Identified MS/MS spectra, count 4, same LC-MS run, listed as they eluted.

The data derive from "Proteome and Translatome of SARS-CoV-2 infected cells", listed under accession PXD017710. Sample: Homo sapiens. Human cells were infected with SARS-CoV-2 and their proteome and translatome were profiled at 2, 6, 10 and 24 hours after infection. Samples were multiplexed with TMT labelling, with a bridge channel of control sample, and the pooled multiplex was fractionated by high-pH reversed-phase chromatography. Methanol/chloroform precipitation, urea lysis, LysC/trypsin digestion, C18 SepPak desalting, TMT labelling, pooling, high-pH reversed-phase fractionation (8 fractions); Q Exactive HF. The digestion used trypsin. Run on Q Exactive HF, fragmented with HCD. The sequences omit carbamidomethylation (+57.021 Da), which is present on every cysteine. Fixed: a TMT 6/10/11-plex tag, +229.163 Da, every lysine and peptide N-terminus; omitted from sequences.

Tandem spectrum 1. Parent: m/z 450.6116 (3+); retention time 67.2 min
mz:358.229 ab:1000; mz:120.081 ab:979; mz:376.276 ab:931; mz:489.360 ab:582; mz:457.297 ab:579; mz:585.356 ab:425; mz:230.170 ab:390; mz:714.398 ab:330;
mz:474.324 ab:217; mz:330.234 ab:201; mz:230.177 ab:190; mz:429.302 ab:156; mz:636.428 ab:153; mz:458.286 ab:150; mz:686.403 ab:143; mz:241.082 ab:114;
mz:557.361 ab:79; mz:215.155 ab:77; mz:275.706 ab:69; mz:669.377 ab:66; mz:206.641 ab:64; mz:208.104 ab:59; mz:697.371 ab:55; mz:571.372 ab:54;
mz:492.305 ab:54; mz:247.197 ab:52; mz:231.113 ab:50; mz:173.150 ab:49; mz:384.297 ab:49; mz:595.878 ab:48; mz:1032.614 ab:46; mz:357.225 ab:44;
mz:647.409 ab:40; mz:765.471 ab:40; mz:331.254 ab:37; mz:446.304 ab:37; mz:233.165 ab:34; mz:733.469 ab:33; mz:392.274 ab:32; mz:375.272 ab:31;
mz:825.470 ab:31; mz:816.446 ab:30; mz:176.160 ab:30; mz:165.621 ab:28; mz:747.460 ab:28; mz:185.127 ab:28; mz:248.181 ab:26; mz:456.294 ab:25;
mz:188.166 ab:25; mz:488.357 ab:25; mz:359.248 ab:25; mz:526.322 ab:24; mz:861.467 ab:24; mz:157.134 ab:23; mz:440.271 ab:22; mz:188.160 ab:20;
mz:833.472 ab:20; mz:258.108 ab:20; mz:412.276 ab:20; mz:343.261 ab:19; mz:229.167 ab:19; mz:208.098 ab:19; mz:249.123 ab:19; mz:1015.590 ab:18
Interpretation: QVQEFLK [very strong, 99%]
Ion assignments:
mz:358.229 ab:1000 = b1; mz:120.081 ab:979 = imm. F; mz:376.276 ab:931 = y1; mz:489.360 ab:582 = y2; mz:457.297 ab:579 = b2; mz:585.356 ab:425 = b3; mz:230.170 ab:390 = tag ion; mz:714.398 ab:330 = b4;
mz:474.324 ab:217 = none; mz:330.234 ab:201 = a1; mz:230.177 ab:190 = none; mz:429.302 ab:156 = a2; mz:636.428 ab:153 = y3; mz:458.286 ab:150 = none; mz:686.403 ab:143 = a4; mz:241.082 ab:114 = none;
mz:557.361 ab:79 = a3; mz:215.155 ab:77 = none; mz:275.706 ab:69 = none; mz:669.377 ab:66 = none; mz:206.641 ab:64 = none; mz:208.104 ab:59 = none; mz:697.371 ab:55 = b4-NH3; mz:571.372 ab:54 = none;
mz:492.305 ab:54 = none; mz:247.197 ab:52 = none; mz:231.113 ab:50 = none; mz:173.150 ab:49 = none; mz:384.297 ab:49 = none; mz:595.878 ab:48 = none; mz:1032.614 ab:46 = none; mz:357.225 ab:44 = none;
mz:647.409 ab:40 = none; mz:765.471 ab:40 = y4; mz:331.254 ab:37 = none; mz:446.304 ab:37 = none; mz:233.165 ab:34 = none; mz:733.469 ab:33 = none; mz:392.274 ab:32 = none; mz:375.272 ab:31 = none;
mz:825.470 ab:31 = none; mz:816.446 ab:30 = none; mz:176.160 ab:30 = none; mz:165.621 ab:28 = none; mz:747.460 ab:28 = y4-H2O; mz:185.127 ab:28 = none; mz:248.181 ab:26 = none; mz:456.294 ab:25 = none;
mz:188.166 ab:25 = none; mz:488.357 ab:25 = none; mz:359.248 ab:25 = y1-NH3; mz:526.322 ab:24 = none; mz:861.467 ab:24 = b5; mz:157.134 ab:23 = none; mz:440.271 ab:22 = b2-NH3; mz:188.160 ab:20 = none;
mz:833.472 ab:20 = a5; mz:258.108 ab:20 = int(QE); mz:412.276 ab:20 = none; mz:343.261 ab:19 = none; mz:229.167 ab:19 = none; mz:208.098 ab:19 = none; mz:249.123 ab:19 = none; mz:1015.590 ab:18 = none

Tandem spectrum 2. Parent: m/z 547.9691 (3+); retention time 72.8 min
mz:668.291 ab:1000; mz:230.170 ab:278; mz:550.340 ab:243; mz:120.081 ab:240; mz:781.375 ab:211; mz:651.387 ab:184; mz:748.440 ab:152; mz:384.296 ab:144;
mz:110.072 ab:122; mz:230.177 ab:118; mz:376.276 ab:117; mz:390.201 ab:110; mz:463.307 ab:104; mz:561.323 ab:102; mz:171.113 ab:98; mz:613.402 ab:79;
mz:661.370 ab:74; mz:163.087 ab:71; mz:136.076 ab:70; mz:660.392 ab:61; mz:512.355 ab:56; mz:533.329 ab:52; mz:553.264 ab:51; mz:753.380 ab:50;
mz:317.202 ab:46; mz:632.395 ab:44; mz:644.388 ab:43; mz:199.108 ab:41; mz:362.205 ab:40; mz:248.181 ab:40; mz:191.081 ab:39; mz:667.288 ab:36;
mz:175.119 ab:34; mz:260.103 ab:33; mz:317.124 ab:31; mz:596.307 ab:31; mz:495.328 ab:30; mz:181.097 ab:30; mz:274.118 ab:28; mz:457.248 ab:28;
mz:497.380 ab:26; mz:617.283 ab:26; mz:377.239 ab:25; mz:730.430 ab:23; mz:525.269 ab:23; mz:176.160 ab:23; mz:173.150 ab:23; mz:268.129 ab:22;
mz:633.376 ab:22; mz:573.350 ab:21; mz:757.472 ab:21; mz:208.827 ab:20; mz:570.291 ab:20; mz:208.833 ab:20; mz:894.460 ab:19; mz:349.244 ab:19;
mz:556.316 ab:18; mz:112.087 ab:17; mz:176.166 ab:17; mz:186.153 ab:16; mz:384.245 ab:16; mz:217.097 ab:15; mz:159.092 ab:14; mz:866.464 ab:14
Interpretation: CYDLIPTSSK [very strong, 99%]
Ion assignments:
mz:668.291 ab:1000 = b3; mz:230.170 ab:278 = tag ion; mz:550.340 ab:243 = y3; mz:120.081 ab:240 = none; mz:781.375 ab:211 = b4; mz:651.387 ab:184 = y4; mz:748.440 ab:152 = y5; mz:384.296 ab:144 = none;
mz:110.072 ab:122 = none; mz:230.177 ab:118 = none; mz:376.276 ab:117 = y1; mz:390.201 ab:110 = b1; mz:463.307 ab:104 = y2; mz:561.323 ab:102 = none; mz:171.113 ab:98 = int(PT-CO); mz:613.402 ab:79 = none;
mz:661.370 ab:74 = none; mz:163.087 ab:71 = none; mz:136.076 ab:70 = imm. Y; mz:660.392 ab:61 = none; mz:512.355 ab:56 = none; mz:533.329 ab:52 = none; mz:553.264 ab:51 = b2; mz:753.380 ab:50 = a4;
mz:317.202 ab:46 = none; mz:632.395 ab:44 = none; mz:644.388 ab:43 = none; mz:199.108 ab:41 = int(PT); mz:362.205 ab:40 = a1; mz:248.181 ab:40 = none; mz:191.081 ab:39 = none; mz:667.288 ab:36 = none;
mz:175.119 ab:34 = none; mz:260.103 ab:33 = none; mz:317.124 ab:31 = none; mz:596.307 ab:31 = none; mz:495.328 ab:30 = none; mz:181.097 ab:30 = int(PT-H2O); mz:274.118 ab:28 = none; mz:457.248 ab:28 = none;
mz:497.380 ab:26 = none; mz:617.283 ab:26 = none; mz:377.239 ab:25 = none; mz:730.430 ab:23 = y5-H2O; mz:525.269 ab:23 = a2; mz:176.160 ab:23 = none; mz:173.150 ab:23 = none; mz:268.129 ab:22 = none;
mz:633.376 ab:22 = y4-H2O; mz:573.350 ab:21 = none; mz:757.472 ab:21 = none; mz:208.827 ab:20 = none; mz:570.291 ab:20 = none; mz:208.833 ab:20 = none; mz:894.460 ab:19 = b5; mz:349.244 ab:19 = none;
mz:556.316 ab:18 = none; mz:112.087 ab:17 = none; mz:176.166 ab:17 = none; mz:186.153 ab:16 = none; mz:384.245 ab:16 = none; mz:217.097 ab:15 = none; mz:159.092 ab:14 = none; mz:866.464 ab:14 = a5

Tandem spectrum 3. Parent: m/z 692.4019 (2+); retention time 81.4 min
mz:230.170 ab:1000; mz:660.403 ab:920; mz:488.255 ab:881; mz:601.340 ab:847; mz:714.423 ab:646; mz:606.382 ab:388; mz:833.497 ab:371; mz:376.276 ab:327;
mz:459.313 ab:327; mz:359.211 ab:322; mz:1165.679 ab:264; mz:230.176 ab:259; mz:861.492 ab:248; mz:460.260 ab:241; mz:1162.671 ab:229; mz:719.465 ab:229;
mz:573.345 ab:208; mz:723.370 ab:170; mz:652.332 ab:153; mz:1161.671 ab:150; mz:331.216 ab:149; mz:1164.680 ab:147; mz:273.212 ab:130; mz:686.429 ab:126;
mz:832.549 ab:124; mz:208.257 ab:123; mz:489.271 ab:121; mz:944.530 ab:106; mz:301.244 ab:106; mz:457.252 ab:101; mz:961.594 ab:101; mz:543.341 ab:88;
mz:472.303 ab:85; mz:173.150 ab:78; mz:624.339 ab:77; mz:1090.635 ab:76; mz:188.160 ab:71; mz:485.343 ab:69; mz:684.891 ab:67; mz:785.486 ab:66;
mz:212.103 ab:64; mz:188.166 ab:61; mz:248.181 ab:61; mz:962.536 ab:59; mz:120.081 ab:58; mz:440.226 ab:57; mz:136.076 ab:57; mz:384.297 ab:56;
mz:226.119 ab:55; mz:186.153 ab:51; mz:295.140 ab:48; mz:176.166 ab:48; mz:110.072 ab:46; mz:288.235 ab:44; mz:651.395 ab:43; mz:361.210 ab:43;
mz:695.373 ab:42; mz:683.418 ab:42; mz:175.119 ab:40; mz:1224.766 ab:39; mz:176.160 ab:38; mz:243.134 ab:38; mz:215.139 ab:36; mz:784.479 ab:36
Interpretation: EELLFM[+15.9949]K [very strong, 99%]
Ion assignments:
mz:230.170 ab:1000 = tag ion; mz:660.403 ab:920 = parent-CH4SO 2+; mz:488.255 ab:881 = b2; mz:601.340 ab:847 = b3; mz:714.423 ab:646 = b4; mz:606.382 ab:388 = y3-CH4SO; mz:833.497 ab:371 = a5; mz:376.276 ab:327 = y1;
mz:459.313 ab:327 = y2-CH4SO; mz:359.211 ab:322 = b1; mz:1165.679 ab:264 = none; mz:230.176 ab:259 = none; mz:861.492 ab:248 = b5; mz:460.260 ab:241 = a2; mz:1162.671 ab:229 = none; mz:719.465 ab:229 = y4-CH4SO;
mz:573.345 ab:208 = a3; mz:723.370 ab:170 = none; mz:652.332 ab:153 = none; mz:1161.671 ab:150 = none; mz:331.216 ab:149 = a1; mz:1164.680 ab:147 = none; mz:273.212 ab:130 = none; mz:686.429 ab:126 = a4;
mz:832.549 ab:124 = y5-CH4SO; mz:208.257 ab:123 = none; mz:489.271 ab:121 = none; mz:944.530 ab:106 = b6-CH4SO; mz:301.244 ab:106 = none; mz:457.252 ab:101 = none; mz:961.594 ab:101 = y6-CH4SO; mz:543.341 ab:88 = none;
mz:472.303 ab:85 = none; mz:173.150 ab:78 = none; mz:624.339 ab:77 = none; mz:1090.635 ab:76 = none; mz:188.160 ab:71 = none; mz:485.343 ab:69 = none; mz:684.891 ab:67 = none; mz:785.486 ab:66 = none;
mz:212.103 ab:64 = none; mz:188.166 ab:61 = none; mz:248.181 ab:61 = none; mz:962.536 ab:59 = none; mz:120.081 ab:58 = imm. F; mz:440.226 ab:57 = none; mz:136.076 ab:57 = none; mz:384.297 ab:56 = none;
mz:226.119 ab:55 = none; mz:186.153 ab:51 = none; mz:295.140 ab:48 = none; mz:176.166 ab:48 = none; mz:110.072 ab:46 = none; mz:288.235 ab:44 = none; mz:651.395 ab:43 = none; mz:361.210 ab:43 = none;
mz:695.373 ab:42 = none; mz:683.418 ab:42 = none; mz:175.119 ab:40 = none; mz:1224.766 ab:39 = none; mz:176.160 ab:38 = none; mz:243.134 ab:38 = none; mz:215.139 ab:36 = none; mz:784.479 ab:36 = none

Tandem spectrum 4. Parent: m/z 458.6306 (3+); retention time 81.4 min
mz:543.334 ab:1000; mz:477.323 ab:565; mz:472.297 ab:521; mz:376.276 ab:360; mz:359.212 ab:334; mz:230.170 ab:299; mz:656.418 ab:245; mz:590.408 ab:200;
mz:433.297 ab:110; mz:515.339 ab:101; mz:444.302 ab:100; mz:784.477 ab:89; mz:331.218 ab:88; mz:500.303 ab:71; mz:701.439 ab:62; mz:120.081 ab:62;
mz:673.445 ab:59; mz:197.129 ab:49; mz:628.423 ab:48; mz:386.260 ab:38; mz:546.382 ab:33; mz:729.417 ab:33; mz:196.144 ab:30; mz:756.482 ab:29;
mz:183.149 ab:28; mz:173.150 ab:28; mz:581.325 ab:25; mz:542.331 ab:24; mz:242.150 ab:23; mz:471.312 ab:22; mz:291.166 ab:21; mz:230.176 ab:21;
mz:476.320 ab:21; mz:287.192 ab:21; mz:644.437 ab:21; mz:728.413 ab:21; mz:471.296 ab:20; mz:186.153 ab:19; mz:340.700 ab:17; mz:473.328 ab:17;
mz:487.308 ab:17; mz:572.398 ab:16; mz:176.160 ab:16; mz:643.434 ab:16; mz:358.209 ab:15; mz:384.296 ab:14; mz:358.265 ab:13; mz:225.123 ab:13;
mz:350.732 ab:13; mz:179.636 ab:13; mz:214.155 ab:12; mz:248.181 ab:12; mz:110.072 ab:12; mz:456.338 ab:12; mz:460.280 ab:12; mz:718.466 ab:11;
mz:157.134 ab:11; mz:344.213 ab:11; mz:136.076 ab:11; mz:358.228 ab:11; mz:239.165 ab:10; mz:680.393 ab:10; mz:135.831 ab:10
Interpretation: ELALQITK [very strong, 99%]
Ion assignments:
mz:543.334 ab:1000 = b3; mz:477.323 ab:565 = y2; mz:472.297 ab:521 = b2; mz:376.276 ab:360 = y1; mz:359.212 ab:334 = b1; mz:230.170 ab:299 = tag ion; mz:656.418 ab:245 = b4; mz:590.408 ab:200 = y3;
mz:433.297 ab:110 = none; mz:515.339 ab:101 = a3; mz:444.302 ab:100 = a2; mz:784.477 ab:89 = b5; mz:331.218 ab:88 = a1; mz:500.303 ab:71 = none; mz:701.439 ab:62 = y4-NH3; mz:120.081 ab:62 = none;
mz:673.445 ab:59 = none; mz:197.129 ab:49 = none; mz:628.423 ab:48 = a4; mz:386.260 ab:38 = none; mz:546.382 ab:33 = none; mz:729.417 ab:33 = none; mz:196.144 ab:30 = none; mz:756.482 ab:29 = a5;
mz:183.149 ab:28 = none; mz:173.150 ab:28 = none; mz:581.325 ab:25 = none; mz:542.331 ab:24 = none; mz:242.150 ab:23 = int(LQ); mz:471.312 ab:22 = none; mz:291.166 ab:21 = none; mz:230.176 ab:21 = none;
mz:476.320 ab:21 = none; mz:287.192 ab:21 = y3-NH3 2+; mz:644.437 ab:21 = none; mz:728.413 ab:21 = none; mz:471.296 ab:20 = none; mz:186.153 ab:19 = none; mz:340.700 ab:17 = none; mz:473.328 ab:17 = none;
mz:487.308 ab:17 = none; mz:572.398 ab:16 = y3-H2O; mz:176.160 ab:16 = none; mz:643.434 ab:16 = none; mz:358.209 ab:15 = none; mz:384.296 ab:14 = none; mz:358.265 ab:13 = y1-H2O; mz:225.123 ab:13 = none;
mz:350.732 ab:13 = y4-H2O 2+; mz:179.636 ab:13 = none; mz:214.155 ab:12 = int(LQ-CO); mz:248.181 ab:12 = none; mz:110.072 ab:12 = none; mz:456.338 ab:12 = none; mz:460.280 ab:12 = none; mz:718.466 ab:11 = y4;
mz:157.134 ab:11 = none; mz:344.213 ab:11 = none; mz:136.076 ab:11 = none; mz:358.228 ab:11 = none; mz:239.165 ab:10 = y2 2+; mz:680.393 ab:10 = none; mz:135.831 ab:10 = none
Likely co-fragmented peptide: GVNLDPLGK [z=3] - b2 386.260, y2 433.297, b3 500.303, y3 546.382, y4 643.434, b5 728.413